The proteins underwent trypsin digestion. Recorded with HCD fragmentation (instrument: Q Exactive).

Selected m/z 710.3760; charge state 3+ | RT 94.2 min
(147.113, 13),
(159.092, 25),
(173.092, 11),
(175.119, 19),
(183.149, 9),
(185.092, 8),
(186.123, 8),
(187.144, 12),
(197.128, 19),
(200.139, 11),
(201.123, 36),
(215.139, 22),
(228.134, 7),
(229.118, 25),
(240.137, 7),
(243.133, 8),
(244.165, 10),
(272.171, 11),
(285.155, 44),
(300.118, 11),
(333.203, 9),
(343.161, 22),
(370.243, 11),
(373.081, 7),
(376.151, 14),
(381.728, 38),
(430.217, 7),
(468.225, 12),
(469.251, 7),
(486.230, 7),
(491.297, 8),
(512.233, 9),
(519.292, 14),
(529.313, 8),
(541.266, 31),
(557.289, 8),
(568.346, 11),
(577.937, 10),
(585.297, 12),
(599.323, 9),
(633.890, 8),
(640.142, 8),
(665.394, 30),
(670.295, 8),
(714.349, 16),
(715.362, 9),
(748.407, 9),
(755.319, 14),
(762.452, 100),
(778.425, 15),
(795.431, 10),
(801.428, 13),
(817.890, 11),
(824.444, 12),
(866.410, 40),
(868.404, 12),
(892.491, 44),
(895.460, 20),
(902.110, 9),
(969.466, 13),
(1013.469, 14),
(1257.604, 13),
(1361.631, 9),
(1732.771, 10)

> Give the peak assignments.
147.113 → y1+ +K
244.165 → y2+ +P
568.346 → y5+ +PNL
665.394 → y6+ +P
333.203 → y6++
762.452 → y7+ +P
381.728 → y7++
243.133 → b2+ +EI
486.230 → b4+ +WG
585.297 → b5+ +V
714.349 → b6+ +E
1013.469 → b9+ +PSD
468.225 → b4-H2O+
215.139 → a2+
300.118 → PSD internal
519.292 → PPPNL internal
159.092 → imm. W

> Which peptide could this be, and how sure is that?
EIWGVEPSDLQIPPPNLPK [90%]

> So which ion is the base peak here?
You are looking at y7+ at m/z 762.452, which corresponds to the last 7 residues (PPPNLPK), charge 1+.

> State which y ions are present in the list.
y1, y2, y5, y6 and y7.

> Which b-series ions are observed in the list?
b2, b4, b5, b6 and b9.

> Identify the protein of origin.
Glycogen phosphorylase, brain form (Pygb, Q8CI94), residues 824 to 842.